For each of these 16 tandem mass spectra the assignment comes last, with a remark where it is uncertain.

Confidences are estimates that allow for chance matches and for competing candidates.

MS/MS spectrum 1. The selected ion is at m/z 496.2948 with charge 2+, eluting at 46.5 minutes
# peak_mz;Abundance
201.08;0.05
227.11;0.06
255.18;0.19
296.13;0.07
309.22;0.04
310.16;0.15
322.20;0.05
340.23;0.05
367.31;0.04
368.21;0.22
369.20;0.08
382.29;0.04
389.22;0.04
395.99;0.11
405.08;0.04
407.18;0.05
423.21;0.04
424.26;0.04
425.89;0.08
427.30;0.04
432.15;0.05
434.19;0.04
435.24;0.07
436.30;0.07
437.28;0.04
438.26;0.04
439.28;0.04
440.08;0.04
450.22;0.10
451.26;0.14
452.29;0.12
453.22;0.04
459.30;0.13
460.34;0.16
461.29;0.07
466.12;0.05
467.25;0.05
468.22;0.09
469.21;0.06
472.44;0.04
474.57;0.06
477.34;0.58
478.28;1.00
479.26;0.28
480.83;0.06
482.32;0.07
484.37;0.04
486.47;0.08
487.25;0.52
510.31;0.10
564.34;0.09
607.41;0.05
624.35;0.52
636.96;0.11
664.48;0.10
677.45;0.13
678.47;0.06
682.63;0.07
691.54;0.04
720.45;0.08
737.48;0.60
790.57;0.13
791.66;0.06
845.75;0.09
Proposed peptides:
1) (fo)-LIINSLYK (prob. 0.85)
2) something else (prob. 0.15)
Peak annotations:
227.11	a2
255.18	b2
310.16	y2
340.23	a3
368.21	b3
423.21	y3
482.32	b4
487.25	precursor-18(2+)
510.31	y4
607.41	y5-17
624.35	y5
664.48	b6-18
720.45	y6-17
737.48	y6

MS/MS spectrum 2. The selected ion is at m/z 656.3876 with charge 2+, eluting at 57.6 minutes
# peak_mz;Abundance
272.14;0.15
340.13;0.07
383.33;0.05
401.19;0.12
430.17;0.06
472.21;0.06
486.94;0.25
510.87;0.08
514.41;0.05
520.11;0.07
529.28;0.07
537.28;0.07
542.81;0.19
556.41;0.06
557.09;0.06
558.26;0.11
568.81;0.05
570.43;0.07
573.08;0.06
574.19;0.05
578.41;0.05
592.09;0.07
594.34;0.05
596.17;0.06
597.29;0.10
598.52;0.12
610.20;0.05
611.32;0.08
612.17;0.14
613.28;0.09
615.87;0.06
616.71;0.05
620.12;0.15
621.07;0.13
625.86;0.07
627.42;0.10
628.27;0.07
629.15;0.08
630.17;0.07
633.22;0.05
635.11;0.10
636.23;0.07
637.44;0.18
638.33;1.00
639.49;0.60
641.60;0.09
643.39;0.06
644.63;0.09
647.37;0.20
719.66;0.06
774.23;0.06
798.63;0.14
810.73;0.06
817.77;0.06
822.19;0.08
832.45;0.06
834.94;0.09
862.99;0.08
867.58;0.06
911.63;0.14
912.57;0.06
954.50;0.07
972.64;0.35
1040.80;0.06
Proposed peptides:
1) (fo)-VVLPTFILEPR (prob. 0.80)
2) something else (prob. 0.20)
Peak annotations:
272.14	y2
340.13	b3
383.33	y3-18
401.19	y3
486.94	y8(2+)
514.41	y4
627.42	y5
647.37	precursor-18(2+)
798.63	b7
911.63	b8
912.57	b8+i
954.50	y8-18
972.64	y8
1040.80	b9

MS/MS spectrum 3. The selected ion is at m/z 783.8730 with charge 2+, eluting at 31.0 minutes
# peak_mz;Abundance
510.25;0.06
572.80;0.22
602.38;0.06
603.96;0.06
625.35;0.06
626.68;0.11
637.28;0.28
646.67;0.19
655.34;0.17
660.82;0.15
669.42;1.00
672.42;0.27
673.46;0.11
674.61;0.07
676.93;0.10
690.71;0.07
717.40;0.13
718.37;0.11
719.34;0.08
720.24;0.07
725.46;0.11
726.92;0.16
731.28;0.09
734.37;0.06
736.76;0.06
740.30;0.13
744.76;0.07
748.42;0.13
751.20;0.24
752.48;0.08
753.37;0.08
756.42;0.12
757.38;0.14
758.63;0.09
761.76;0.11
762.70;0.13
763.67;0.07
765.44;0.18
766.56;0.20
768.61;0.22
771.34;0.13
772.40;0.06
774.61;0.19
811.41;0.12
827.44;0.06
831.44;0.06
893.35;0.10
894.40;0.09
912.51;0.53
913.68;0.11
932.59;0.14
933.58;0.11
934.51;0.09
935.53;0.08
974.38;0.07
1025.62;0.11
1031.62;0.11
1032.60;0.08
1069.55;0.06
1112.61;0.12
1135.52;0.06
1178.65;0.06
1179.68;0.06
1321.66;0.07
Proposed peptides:
1) NDPQSITADDLHQL (prob. 0.99)
Peak annotations:
510.25	y4
625.35	y5
637.28	b6-18
655.34	b6
669.42	y12(2+)
726.92	y13(2+)
740.30	y6
756.42	b7
811.41	y7
827.44	b8
912.51	y8
913.68	y8+i
1025.62	y9
1112.61	y10

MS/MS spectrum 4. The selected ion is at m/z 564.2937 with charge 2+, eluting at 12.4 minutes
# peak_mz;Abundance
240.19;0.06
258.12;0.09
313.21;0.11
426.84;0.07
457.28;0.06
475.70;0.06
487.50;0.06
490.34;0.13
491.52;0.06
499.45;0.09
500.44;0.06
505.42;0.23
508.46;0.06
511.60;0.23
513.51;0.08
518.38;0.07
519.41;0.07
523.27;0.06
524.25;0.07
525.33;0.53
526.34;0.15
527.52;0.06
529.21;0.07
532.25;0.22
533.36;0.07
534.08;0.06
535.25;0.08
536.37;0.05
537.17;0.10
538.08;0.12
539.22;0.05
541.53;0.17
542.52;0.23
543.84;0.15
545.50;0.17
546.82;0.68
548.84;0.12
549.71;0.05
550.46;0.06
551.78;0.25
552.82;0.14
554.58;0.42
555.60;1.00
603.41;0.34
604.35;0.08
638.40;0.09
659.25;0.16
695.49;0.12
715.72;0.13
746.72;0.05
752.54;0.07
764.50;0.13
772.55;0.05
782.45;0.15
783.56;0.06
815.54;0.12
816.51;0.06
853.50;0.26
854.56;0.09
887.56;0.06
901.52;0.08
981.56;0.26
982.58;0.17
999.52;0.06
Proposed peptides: unknown

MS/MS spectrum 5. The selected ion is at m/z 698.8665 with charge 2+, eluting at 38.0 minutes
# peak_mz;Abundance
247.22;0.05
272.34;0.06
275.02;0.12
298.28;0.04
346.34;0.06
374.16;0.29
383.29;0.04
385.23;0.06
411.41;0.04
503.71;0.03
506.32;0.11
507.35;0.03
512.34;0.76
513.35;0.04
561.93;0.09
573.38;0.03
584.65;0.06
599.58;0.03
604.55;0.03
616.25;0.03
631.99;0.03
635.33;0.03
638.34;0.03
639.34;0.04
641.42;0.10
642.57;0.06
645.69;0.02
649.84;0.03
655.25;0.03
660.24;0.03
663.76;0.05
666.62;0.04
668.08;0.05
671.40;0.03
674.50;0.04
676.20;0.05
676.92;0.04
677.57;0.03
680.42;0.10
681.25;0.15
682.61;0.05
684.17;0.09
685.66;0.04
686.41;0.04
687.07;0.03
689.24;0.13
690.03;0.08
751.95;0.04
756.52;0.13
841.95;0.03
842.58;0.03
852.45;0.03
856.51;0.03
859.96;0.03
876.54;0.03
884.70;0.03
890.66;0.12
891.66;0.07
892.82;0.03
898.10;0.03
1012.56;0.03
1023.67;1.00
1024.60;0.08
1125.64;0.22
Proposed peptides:
1) (fo)-M(ox)VVPGLDGAQIPR (prob. 0.90)
Peak annotations:
247.22	a2
272.34	y2
275.02	b2
346.34	a3
374.16	b3
385.23	y3
512.34	y10(2+)
561.93	y11(2+)
641.42	y6 or b6
756.52	y7 or b7
852.45	y8-17
1012.56	b10
1023.67	y10
1024.60	y10+i
1125.64	b11

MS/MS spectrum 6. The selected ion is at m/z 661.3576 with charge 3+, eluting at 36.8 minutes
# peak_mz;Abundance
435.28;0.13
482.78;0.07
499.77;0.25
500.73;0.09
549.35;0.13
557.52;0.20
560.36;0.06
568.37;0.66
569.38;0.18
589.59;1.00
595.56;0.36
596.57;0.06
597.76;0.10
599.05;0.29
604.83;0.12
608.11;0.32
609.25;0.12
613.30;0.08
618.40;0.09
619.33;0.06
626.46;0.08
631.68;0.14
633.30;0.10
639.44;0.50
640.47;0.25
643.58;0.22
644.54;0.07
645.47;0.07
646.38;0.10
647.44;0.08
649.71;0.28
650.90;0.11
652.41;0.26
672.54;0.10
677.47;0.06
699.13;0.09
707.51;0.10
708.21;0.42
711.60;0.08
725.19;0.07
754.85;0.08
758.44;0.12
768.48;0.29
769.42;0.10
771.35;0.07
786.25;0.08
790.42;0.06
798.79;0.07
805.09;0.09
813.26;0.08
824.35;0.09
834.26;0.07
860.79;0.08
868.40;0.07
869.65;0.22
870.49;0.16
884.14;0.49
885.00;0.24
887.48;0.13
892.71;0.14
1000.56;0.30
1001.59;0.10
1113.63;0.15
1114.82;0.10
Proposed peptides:
1) (fo)-VAPDEHPILLTEAPLNPK (prob. 0.80)
2) something else (prob. 0.20)
Peak annotations:
435.28	y8(2+) or b8-18(2+)
482.78	y9-18(2+)
557.52	b10(2+)
568.37	y5
569.38	y5+i
595.56	y16(3+)
599.05	b11-18(2+)
604.83	y11(2+)
608.11	b11(2+)
639.44	y6
640.47	y6+i
672.54	b12(2+)
677.47	b6
699.13	b13-18(2+)
708.21	b13(2+)
768.48	y7
769.42	y7+i
813.26	b15(2+)
869.65	y8
870.49	y8+i
887.48	b8
892.71	y16(2+)
1000.56	b9
1001.59	b9+i
1113.63	b10
1114.82	b10+i

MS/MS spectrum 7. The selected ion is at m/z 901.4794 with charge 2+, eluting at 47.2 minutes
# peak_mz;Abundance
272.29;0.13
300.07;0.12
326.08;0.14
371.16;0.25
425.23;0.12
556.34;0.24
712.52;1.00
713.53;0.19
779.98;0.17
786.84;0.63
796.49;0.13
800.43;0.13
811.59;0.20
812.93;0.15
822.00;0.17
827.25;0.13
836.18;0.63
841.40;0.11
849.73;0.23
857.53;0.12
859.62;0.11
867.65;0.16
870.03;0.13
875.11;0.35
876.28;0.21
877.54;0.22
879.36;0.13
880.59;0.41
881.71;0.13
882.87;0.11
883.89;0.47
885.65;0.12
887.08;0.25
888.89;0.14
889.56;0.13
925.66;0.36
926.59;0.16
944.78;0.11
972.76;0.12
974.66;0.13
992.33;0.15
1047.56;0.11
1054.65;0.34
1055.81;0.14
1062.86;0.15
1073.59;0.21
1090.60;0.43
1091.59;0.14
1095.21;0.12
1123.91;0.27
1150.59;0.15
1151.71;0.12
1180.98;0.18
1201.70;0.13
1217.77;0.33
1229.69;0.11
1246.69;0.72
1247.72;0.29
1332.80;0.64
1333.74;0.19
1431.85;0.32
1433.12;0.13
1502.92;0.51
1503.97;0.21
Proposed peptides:
1) WLAVDYENVRPDIVL (prob. 0.99)
Peak annotations:
272.29	a2
371.16	b3
556.34	y5
712.52	y6
713.53	y6+i
811.59	y7
836.18	b14(2+)
877.54	b7
925.66	y8
926.59	y8+i
1054.65	y9
1055.81	y9+i
1073.59	b9-17
1090.60	b9
1091.59	b9+i
1217.77	y10
1229.69	b10-17
1246.69	b10
1247.72	b10+i
1332.80	y11
1333.74	y11+i
1431.85	y12
1502.92	y13
1503.97	y13+i

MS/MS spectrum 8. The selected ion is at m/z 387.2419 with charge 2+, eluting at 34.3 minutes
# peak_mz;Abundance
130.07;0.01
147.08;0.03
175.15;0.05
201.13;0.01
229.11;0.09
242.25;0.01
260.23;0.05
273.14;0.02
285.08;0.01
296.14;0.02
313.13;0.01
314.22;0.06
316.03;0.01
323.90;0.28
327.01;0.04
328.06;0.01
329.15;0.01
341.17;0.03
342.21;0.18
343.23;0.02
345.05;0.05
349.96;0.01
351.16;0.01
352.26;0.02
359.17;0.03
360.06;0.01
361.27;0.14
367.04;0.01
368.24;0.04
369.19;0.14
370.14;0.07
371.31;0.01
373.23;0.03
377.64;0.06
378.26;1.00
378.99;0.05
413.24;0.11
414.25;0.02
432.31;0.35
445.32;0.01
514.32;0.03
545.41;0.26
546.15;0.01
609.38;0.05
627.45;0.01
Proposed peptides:
1) (fo)-VTLATLK (prob. 0.85)
2) something else (prob. 0.15)
Peak annotations:
147.08	y1
229.11	b2
260.23	y2
314.22	a3
323.90	y6(2+)
342.21	b3
361.27	y3
378.26	precursor-18(2+)
413.24	b4
432.31	y4
514.32	b5
545.41	y5
609.38	b6-18

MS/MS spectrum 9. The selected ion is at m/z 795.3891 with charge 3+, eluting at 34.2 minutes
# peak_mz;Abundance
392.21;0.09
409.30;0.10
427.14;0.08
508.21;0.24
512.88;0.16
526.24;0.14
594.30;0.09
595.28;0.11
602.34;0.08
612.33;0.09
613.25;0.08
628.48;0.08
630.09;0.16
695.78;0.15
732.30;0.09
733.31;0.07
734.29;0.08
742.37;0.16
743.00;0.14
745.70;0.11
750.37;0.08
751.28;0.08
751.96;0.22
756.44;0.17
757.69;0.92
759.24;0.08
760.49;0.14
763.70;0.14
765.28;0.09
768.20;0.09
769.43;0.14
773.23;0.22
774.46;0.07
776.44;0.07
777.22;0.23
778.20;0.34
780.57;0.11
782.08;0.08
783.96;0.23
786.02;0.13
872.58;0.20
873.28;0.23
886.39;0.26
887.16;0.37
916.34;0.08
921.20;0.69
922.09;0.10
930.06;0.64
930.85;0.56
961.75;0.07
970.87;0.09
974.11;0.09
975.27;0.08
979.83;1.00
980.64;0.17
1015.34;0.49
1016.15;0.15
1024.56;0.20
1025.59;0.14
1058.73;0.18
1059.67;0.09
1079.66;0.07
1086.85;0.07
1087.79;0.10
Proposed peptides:
1) GGPGSAVSPYPT(fo)FNPSSDVAALHK (prob. 0.35)
2) something else (prob. 0.65)
Peak annotations:
427.14	b6
508.21	b7-18
512.88	y10(2+)
526.24	b7
595.28	b8-18
756.44	y14(2+)
757.69	y22(3+)
776.44	y23(3+)
873.28	b10
886.39	y16(2+)
930.06	y17(2+)
979.83	y18(2+)
1015.34	y19(2+)
1024.56	y10
1025.59	y10+i
1058.73	y20(2+)
1086.85	y21(2+)

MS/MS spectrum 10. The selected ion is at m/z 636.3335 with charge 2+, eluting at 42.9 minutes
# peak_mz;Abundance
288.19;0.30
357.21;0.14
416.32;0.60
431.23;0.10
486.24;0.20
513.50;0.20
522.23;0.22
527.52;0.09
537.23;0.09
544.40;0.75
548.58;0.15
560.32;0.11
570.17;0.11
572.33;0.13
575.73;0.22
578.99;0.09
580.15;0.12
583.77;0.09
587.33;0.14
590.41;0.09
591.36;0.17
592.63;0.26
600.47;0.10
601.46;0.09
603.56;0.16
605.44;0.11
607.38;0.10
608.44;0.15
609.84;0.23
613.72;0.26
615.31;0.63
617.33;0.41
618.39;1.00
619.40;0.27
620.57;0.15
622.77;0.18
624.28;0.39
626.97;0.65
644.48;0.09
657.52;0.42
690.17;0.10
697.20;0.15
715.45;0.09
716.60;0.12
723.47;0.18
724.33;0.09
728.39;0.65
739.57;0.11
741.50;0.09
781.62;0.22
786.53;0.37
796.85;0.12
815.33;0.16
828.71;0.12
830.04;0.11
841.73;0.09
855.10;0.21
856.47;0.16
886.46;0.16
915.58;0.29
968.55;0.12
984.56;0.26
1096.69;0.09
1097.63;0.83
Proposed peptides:
1) (fo)-SIQEELQQLR (prob. 0.90)
Peak annotations:
288.19	y2
357.21	b3
416.32	y3
486.24	b4
544.40	y4
578.99	y9(2+)
615.31	b5
626.97	precursor-18(2+)
657.52	y5
728.39	b6
786.53	y6
856.47	b7
915.58	y7
984.56	b8
1097.63	b9

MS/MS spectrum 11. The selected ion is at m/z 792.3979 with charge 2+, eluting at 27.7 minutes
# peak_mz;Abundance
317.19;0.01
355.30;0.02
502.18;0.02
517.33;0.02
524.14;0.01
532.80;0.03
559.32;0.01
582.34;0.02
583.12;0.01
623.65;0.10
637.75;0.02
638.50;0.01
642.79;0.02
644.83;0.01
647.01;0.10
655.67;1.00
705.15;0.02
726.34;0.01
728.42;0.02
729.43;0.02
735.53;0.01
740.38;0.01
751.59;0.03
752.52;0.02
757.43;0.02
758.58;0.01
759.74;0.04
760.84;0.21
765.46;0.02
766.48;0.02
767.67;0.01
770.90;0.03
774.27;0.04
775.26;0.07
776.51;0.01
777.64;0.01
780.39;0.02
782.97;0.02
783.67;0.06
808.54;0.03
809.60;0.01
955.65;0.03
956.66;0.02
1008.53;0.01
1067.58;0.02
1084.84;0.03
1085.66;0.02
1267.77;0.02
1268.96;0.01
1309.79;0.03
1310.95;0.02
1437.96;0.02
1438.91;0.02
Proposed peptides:
1) (fo)-FVPQEM(ox)GPHTVAVK (prob. 0.85)
2) something else (prob. 0.15)
Peak annotations:
355.30	b3-17
655.67	y12(2+)
751.59	y7
783.67	precursor-18(2+)
808.54	y8
809.60	y8+i
955.65	y9
956.66	y9+i
1084.84	y10
1085.66	y10+i
1267.77	b11
1268.96	b11+i
1309.79	y12
1310.95	y12+i

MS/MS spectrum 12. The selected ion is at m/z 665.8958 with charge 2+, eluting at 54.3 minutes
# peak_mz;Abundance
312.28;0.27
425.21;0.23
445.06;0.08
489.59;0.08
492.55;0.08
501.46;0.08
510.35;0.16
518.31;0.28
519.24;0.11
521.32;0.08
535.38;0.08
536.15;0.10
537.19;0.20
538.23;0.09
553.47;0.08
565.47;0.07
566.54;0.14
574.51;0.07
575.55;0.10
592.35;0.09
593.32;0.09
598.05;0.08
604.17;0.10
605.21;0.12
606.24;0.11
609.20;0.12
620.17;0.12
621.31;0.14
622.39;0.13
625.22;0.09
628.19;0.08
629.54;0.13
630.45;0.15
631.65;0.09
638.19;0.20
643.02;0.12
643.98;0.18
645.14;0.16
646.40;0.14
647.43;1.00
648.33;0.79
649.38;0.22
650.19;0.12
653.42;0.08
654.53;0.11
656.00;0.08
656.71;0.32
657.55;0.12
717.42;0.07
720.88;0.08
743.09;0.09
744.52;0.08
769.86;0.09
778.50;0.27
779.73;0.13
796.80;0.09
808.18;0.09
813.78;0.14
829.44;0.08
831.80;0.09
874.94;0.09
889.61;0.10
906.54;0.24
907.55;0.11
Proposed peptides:
1) (fo)-GILLQLFGGTRK (prob. 0.80)
2) something else (prob. 0.20)
Peak annotations:
312.28	b3
425.21	b4
510.35	y9(2+)
518.31	y5
519.24	y5+i
535.38	b5-18
553.47	b5
647.43	y6-18
656.71	precursor-18(2+)
778.50	y7
906.54	y8
907.55	y8+i

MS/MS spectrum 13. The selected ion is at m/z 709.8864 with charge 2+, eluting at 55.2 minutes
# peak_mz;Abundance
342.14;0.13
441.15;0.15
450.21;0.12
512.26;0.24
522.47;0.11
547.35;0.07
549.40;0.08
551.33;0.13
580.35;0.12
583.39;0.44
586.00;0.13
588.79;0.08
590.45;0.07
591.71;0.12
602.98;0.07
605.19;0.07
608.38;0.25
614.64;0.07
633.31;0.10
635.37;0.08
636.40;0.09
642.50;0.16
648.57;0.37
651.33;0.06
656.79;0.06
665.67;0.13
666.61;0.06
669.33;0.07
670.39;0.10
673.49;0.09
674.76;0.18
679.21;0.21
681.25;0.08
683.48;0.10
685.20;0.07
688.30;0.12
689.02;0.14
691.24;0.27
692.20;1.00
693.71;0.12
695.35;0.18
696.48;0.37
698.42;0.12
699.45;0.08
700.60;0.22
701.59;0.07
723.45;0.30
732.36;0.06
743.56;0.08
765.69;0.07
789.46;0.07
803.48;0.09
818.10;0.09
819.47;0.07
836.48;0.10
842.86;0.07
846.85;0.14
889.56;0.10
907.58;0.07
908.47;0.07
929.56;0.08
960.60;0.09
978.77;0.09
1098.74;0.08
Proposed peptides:
1) (fo)-TVIVAALDGTFQR (prob. 0.90)
Peak annotations:
342.14	b3
441.15	b4
450.21	y3
512.26	b5
551.33	y4
583.39	b6
590.45	y5-18
608.38	y5
696.48	b7
723.45	y6
819.47	y7-17
836.48	y7
889.56	y8-18
907.58	y8
960.60	y9-18
978.77	y9
1098.74	b11-18

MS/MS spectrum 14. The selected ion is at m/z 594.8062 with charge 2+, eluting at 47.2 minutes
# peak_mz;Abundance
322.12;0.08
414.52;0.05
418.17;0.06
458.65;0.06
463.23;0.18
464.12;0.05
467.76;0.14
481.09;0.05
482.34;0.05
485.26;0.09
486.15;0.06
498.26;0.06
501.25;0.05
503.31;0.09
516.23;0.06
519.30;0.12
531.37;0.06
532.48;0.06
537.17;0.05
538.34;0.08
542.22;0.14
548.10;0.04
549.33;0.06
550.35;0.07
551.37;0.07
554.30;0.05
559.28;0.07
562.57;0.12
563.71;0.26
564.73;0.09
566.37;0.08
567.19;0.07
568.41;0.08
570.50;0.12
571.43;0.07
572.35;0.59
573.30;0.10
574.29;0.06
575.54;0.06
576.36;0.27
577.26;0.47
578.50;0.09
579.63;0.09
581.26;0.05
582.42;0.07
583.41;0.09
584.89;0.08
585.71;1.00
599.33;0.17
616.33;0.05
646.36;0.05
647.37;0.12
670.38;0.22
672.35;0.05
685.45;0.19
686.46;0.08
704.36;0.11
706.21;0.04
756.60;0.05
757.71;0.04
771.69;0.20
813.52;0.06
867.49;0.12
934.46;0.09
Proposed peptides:
1) (fo)-LIYTAGGYFR (prob. 0.85)
2) something else (prob. 0.15)
Peak annotations:
322.12	y2
418.17	b3
467.76	y8(2+)
485.26	y3
501.25	b4-18
519.30	b4
542.22	y4
572.35	b5-18
573.30	b5-18+i
581.26	y5-18
585.71	precursor-18(2+)
599.33	y5
647.37	b6
670.38	y6
704.36	b7
867.49	b8
934.46	y8

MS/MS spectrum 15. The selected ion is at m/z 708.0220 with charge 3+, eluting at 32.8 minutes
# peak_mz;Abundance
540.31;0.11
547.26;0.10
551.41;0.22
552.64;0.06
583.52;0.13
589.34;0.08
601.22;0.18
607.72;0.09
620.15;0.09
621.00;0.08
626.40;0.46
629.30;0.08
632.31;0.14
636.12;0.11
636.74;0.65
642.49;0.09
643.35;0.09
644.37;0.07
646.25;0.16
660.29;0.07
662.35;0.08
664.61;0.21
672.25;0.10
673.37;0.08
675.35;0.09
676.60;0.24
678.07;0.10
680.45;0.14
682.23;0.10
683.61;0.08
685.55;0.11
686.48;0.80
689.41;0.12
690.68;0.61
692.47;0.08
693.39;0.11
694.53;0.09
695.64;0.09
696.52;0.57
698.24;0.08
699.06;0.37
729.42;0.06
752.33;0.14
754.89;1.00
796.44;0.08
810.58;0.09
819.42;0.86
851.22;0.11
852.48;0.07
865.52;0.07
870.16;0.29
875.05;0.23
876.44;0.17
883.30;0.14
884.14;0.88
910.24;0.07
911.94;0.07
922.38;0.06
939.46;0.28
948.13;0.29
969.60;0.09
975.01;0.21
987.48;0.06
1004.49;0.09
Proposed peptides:
1) (fo)-SLQEEHVAVAQLREEAER (prob. 0.50)
2) S(fo)LQEEHVAVAQLREEAER (prob. 0.20)
3) something else (prob. 0.30)
Peak annotations, assuming the first:
551.41	y9(2+)
636.74	y11(2+)
752.33	b6
754.89	y13(2+)
819.42	y14(2+)
865.52	b15-18(2+)
910.24	b16(2+)
922.38	b8

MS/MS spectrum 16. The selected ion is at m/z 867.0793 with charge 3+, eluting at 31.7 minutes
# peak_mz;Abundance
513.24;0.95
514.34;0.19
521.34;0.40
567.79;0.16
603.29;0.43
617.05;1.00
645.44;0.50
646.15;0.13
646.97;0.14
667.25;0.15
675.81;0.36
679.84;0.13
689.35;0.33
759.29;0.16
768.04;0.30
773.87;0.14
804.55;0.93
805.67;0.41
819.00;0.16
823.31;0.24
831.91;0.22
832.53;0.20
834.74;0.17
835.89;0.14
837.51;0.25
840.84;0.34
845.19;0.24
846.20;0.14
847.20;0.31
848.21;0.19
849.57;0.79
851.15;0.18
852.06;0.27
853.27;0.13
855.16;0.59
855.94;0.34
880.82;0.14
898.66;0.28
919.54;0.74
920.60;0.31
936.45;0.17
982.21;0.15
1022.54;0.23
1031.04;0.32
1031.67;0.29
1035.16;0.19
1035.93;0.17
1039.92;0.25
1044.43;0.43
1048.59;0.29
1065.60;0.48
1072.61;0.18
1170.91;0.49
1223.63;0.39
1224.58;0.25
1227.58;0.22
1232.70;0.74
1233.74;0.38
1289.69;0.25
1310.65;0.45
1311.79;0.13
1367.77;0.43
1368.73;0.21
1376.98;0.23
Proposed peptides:
1) (fo)-AGEARPGPTAESASGPSEDPSVNFLK (prob. 0.70)
2) something else (prob. 0.30)
Peak annotations:
513.24	b5
514.34	b5+i
521.34	y4
617.05	y11(2+)
645.44	y12(2+)
646.97	b14-18(2+)
667.25	b7
804.55	y7
805.67	y7+i
837.51	a9
840.84	b18(2+)
898.66	b19(2+)
919.54	y8
920.60	y8+i
936.45	b10
1035.16	y21-18(2+)
1039.92	b22(2+)
1044.43	y21(2+)
1048.59	y9
1065.60	b11
1170.91	b24(2+)
1223.63	b13
1224.58	b13+i
1232.70	y11
1233.74	y11+i
1289.69	y12
1310.65	b14
1311.79	b14+i
1367.77	b15
1368.73	b15+i

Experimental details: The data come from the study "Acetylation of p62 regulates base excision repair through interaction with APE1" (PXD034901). Species: Homo sapiens. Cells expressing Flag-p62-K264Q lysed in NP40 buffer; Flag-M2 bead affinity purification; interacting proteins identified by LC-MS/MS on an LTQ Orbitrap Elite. Proteolysis was carried out with trypsin. Fragmentation: CID; instrument: LTQ Orbitrap Elite. The fragment scans are low resolution (about ±0.5 m/z).